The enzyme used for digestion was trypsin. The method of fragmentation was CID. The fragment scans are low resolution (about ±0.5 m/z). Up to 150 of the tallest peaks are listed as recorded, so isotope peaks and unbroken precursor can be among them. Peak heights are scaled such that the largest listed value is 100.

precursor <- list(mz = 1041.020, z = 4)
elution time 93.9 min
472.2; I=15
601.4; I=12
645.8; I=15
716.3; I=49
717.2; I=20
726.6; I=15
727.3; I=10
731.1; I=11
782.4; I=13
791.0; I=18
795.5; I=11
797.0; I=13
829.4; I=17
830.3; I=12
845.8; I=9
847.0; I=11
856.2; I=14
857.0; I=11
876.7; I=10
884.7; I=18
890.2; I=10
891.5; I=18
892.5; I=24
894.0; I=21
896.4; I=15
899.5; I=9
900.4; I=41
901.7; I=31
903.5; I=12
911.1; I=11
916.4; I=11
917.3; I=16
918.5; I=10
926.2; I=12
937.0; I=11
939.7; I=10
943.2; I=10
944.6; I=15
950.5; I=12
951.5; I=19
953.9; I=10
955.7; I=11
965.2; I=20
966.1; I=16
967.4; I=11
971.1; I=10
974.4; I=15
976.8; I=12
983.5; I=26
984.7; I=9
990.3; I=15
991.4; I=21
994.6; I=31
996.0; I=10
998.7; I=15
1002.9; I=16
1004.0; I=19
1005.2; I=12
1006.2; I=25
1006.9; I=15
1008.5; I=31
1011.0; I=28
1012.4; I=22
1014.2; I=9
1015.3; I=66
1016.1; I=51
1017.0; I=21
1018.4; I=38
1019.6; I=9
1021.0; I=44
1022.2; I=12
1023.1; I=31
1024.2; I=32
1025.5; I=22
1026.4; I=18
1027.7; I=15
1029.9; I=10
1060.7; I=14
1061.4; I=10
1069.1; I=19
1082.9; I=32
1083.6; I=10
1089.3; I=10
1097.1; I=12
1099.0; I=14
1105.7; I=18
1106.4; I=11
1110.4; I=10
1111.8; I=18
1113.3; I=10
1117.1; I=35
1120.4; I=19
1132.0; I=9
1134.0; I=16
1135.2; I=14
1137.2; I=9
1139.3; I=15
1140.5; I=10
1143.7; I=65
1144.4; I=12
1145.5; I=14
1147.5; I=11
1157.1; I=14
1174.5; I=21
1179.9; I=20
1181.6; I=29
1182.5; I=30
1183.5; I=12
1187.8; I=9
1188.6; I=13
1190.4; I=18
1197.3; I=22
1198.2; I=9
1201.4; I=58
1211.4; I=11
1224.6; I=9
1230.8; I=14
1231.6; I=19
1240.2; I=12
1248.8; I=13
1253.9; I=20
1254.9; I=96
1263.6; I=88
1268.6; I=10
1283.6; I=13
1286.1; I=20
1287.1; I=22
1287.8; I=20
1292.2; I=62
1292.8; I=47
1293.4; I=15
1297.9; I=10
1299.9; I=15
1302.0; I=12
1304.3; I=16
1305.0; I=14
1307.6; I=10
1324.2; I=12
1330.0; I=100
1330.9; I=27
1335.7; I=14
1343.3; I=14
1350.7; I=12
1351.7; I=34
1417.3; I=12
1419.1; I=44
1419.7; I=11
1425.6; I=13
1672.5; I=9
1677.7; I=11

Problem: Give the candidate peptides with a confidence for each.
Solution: LPKPWDPDDAETVVELAQDLEPLKGTEEESLDEALLR
How sure: probable, 90%

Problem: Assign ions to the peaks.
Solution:
1330.0: b36+++
1292.2: b35+++
716.3: y6
1117.1: b20++
1082.9: b29+++
1181.6: b21++
1174.5: y10
717.2: y6 isotope
829.4: y7
1299.9: y23++
1060.7: b19++
1350.7: b24++
601.4: y5

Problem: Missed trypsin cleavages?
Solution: Yes, 1: after K24.